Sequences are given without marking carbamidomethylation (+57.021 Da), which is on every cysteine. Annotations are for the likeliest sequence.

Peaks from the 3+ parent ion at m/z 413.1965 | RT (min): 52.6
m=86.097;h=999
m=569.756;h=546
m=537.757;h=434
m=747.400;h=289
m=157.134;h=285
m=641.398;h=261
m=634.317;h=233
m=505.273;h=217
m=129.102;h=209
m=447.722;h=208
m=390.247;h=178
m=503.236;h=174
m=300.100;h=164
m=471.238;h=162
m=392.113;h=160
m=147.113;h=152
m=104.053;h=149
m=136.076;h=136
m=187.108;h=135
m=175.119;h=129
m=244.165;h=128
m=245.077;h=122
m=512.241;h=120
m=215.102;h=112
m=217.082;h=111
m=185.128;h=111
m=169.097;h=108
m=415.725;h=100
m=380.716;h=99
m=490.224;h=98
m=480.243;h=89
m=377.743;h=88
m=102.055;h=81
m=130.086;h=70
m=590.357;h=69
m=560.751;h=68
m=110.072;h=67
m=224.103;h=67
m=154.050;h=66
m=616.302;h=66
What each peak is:
| m/z | ion |
|---|---|
| 86.10 | L/I immonium |
| 102.06 | E immonium |
| 104.05 | M immonium |
| 129.10 | y1-H2O |
| 130.09 | y1-NH3 |
| 147.11 | y1 |
| 187.11 | a2 |
| 215.10 | b2 |
| 217.08 | internal-DE-CO |
| 245.08 | internal-DE |
| 390.25 | y3 |
| 392.11 | internal-DEM[+15.9949] |
| 415.73 | y7-CH4SO++ |
| 447.72 | y7++ |
| 480.24 | y8-CH4SO++ |
| 503.24 | y8-H2O++ |
| 505.27 | y4 |
| 512.24 | y8++ |
| 537.76 | y9-CH4SO++ |
| 560.75 | y9-H2O++ |
| 569.76 | y9++ |
| 616.30 | y5-H2O |
| 634.32 | y5 |
| 747.40 | y6 |
Putative peptide: VDEM[+15.9949]LEDSRK
How sure: very strong, 99%
Mods: oxidation on M4
Molecular formula: C49H84N14O21S
Precursor error: +1.7 ppm
Intensity explained: 71%
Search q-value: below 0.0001
Observed mass: 1236.568 Da

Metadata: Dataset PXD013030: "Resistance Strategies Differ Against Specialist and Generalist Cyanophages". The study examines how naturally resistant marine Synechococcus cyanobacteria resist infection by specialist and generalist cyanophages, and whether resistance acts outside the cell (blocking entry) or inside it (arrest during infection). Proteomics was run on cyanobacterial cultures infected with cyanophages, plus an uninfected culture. Conditions of this sample: organism: Synechococcus; treatment: cyanophage infection. Peptides were generated by digestion with trypsin. Instrument: Q Exactive; fragmentation: HCD.